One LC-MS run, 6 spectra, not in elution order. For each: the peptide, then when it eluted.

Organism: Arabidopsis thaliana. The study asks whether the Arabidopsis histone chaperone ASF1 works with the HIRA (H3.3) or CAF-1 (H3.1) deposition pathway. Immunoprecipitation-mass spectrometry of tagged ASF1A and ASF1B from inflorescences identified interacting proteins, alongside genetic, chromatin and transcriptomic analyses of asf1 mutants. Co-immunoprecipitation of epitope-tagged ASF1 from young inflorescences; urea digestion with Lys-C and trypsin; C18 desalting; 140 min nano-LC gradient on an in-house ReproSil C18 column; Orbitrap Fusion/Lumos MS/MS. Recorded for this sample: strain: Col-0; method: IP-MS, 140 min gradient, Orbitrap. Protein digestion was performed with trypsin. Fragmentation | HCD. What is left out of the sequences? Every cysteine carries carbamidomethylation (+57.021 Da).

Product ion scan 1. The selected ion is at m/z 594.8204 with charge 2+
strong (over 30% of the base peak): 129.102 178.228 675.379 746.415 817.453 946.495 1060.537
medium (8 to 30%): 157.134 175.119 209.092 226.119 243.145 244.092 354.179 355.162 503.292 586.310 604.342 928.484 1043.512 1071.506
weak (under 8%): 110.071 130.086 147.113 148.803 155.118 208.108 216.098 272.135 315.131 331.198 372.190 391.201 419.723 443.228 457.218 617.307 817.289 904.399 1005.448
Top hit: KNEAAATTLNR
Reliability: firm
Alternatives: none
Peak labels: 175.12 is y1, 503.29 is y4, 604.34 is y5, 675.38 is y6, 746.42 is y7, 817.45 is y8, 946.50 is y9, 1060.54 is y10, 243.15 is b2, 372.19 is b3, 443.23 is b4, 272.14 is y2-NH3, 928.48 is y9-H2O, 1043.51 is y10-NH3, 226.12 is b2-NH3, 354.18 is b3-H2O, 355.16 is b3-NH3, 586.31 is precursor-NH3^2, 216.10 is int(NE-CO), 244.09 is int(NE), 315.13 is int(NEA)
Retention time: 10.4 min

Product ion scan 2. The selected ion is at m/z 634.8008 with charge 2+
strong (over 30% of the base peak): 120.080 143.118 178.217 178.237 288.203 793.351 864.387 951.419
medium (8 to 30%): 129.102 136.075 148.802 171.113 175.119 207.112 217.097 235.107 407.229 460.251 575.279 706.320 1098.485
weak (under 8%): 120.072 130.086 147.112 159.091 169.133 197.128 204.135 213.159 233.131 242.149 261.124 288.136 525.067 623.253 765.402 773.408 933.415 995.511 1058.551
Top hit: GIFSASMDGDIR
Reliability: firm
Alternatives: none
Peak labels: 175.12 is y1, 288.20 is y2, 460.25 is y4, 575.28 is y5, 706.32 is y6, 793.35 is y7, 864.39 is y8, 951.42 is y9, 1098.49 is y10, 171.11 is b2, 933.42 is y9-H2O, 143.12 is a2, 207.11 is int(FS-CO), 217.10 is int(FS-H2O), 235.11 is int(FS), 120.08 is immonium F
Retention time: 77.3 min

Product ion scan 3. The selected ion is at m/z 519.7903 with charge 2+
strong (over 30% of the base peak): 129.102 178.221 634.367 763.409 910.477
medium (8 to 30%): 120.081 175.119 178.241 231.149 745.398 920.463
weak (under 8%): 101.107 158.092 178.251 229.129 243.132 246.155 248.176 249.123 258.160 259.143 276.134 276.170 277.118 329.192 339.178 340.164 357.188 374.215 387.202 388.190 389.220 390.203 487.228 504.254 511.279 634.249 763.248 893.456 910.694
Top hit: KFELFQAR
Reliability: firm
Alternatives: none
Peak labels: 175.12 is y1, 246.16 is y2, 374.22 is y3, 634.37 is y5, 763.41 is y6, 910.48 is y7, 276.17 is b2, 158.09 is y1-NH3, 229.13 is y2-NH3, 357.19 is y3-NH3, 504.25 is y4-NH3, 745.40 is y6-H2O, 893.46 is y7-NH3, 258.16 is b2-H2O, 259.14 is b2-NH3, 387.20 is b3-H2O, 388.19 is b3-NH3, 101.11 is a1, 248.18 is a2, 511.28 is precursor-NH3^2, 243.13 is int(EL), 249.12 is int(FE-CO), 276.13 is int(FQ), 277.12 is int(FE), 389.22 is int(LFQ), 390.20 is int(FEL), 120.08 is immonium F
Retention time: 54.1 min

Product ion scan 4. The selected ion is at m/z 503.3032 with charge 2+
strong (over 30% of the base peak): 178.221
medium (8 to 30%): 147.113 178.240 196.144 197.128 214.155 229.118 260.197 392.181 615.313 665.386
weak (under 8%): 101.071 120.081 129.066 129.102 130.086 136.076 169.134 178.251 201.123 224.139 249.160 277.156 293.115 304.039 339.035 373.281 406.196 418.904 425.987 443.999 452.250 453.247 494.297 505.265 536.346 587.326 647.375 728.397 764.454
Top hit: QIVEYILK
Reliability: firm
Alternatives: none
Peak labels: 147.11 is y1, 260.20 is y2, 373.28 is y3, 536.35 is y4, 665.39 is y5, 764.45 is y6, 129.10 is y1-H2O, 130.09 is y1-NH3, 647.38 is y5-H2O, 224.14 is b2-H2O, 452.25 is b4-H2O, 615.31 is b5-H2O, 728.40 is b6-H2O, 101.07 is a1, 214.16 is a2, 494.30 is precursor-H2O^2, 392.18 is int(VEY), 406.20 is int(EYI), 505.27 is int(IVEY), 136.08 is immonium Y
Retention time: 74.4 min

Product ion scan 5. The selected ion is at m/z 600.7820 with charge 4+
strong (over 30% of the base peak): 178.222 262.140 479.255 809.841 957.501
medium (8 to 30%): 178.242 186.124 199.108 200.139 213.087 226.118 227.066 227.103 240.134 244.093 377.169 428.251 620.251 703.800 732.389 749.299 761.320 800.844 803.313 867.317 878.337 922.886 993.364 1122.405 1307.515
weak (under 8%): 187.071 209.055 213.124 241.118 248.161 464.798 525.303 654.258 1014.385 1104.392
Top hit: KEVAKPEPDVGKEDEENEDDK
Reliability: firm
Alternatives: none
Peak labels: 262.14 is y2, 377.17 is y3, 620.25 is y5, 749.30 is y6, 878.34 is y7, 993.36 is y8, 1122.41 is y9, 1307.52 is y11, 654.26 is y11^2, 703.80 is y12^2, 761.32 is y13^2, 809.84 is y14^2, 922.89 is y16^2, 428.25 is b4, 186.12 is b5^3, 1104.39 is y9-H2O, 800.84 is y14-H2O^2, 240.13 is b2-H2O, 241.12 is b2-NH3, 199.11 is int(PE-CO), 200.14 is int(AK), 213.09 is int(PD), 227.10 is int(PE), 244.09 is int(EN)
Retention time: 14.0 min

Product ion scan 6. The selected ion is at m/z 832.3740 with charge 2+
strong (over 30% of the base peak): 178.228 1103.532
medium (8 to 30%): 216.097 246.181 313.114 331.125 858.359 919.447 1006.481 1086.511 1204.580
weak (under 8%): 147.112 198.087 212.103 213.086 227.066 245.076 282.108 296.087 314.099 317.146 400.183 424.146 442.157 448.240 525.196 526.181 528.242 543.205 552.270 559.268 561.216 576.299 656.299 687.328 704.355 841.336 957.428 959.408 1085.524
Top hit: EDSQTPSSQQQSDVK
Reliability: firm
Alternatives: none
Peak labels: 147.11 is y1, 246.18 is y2, 448.24 is y4, 576.30 is y5, 704.36 is y6, 919.45 is y8, 1006.48 is y9, 1103.53 is y10, 552.27 is y10^2, 1204.58 is y11, 245.08 is b2, 561.22 is b5, 559.27 is y5-NH3, 687.33 is y6-NH3, 1085.52 is y10-H2O, 1086.51 is y10-NH3, 227.07 is b2-H2O, 314.10 is b3-H2O, 442.16 is b4-H2O, 543.21 is b5-H2O, 198.09 is int(SQ-H2O), 216.10 is int(SQ), 313.11 is int(DSQ-H2O), 317.15 is int(SQT), 331.13 is int(DSQ), 400.18 is int(PSSQ), 528.24 is int(PSSQQ), 656.30 is int(PSSQQQ)
Retention time: 10.6 min